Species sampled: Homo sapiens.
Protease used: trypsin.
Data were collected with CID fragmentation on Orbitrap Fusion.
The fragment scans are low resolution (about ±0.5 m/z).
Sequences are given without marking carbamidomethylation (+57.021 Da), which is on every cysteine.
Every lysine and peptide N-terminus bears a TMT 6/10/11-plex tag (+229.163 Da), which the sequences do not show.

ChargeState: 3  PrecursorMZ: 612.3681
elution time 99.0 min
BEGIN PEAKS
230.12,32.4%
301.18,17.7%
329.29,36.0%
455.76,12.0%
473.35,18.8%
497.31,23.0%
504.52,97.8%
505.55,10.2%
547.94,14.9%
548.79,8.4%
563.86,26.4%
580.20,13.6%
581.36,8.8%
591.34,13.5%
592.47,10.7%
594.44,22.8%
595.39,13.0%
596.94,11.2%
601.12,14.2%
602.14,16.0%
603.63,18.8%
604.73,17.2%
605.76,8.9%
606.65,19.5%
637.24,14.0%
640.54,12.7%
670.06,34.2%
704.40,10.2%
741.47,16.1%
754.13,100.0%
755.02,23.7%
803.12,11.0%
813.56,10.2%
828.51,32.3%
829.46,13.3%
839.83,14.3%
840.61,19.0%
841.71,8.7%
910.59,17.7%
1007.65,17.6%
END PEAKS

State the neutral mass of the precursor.
(m/z − 1.00728) × 3 = 1834.082 Da.

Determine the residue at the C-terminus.
Arginine [R].

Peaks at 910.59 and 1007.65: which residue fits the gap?
Gap 97.06: proline (P), residue mass 97.05.

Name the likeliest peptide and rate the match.
VPAPFSPPPSKPR
Reliability: almost certain
Close rivals: -

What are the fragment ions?
- y5, 813.56
- y6, 910.59
- y6 2+, 455.76
- y7, 1007.65
- y7 2+, 504.52
- y8 2+, 547.94
- y10 2+, 670.06
- y12 2+, 754.13
- b1, 329.29
- b3, 497.31
- b4, 594.44
- b5, 741.47
- b6, 828.51
- a1, 301.18
- prec-H2O 3+, 606.65
- b6 isotope, 829.46

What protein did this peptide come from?
NHS-like protein 3 (NHSL3, Q9P206), residues 607 to 619.

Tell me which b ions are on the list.
b1, b3, b4, b5 and b6.

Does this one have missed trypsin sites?
There are none.

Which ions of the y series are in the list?
y5, y6, y7, y8, y10 and y12.